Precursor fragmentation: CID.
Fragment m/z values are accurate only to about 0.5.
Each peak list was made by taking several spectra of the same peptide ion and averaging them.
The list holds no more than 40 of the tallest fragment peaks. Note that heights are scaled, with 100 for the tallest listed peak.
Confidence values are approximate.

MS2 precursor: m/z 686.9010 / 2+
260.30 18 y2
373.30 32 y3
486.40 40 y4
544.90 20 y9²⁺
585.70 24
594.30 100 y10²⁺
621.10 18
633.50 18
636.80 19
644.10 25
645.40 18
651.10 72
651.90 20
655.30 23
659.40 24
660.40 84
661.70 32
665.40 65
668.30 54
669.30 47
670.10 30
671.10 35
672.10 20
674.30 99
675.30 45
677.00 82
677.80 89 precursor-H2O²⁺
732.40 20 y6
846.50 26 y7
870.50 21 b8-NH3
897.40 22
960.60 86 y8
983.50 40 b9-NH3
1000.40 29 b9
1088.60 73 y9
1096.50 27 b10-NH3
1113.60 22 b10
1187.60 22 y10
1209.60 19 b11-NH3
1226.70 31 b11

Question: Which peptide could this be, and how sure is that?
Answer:
* ANVQNNFVIILK (prob. 0.99)

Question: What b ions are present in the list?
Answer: b9, b10 and b11.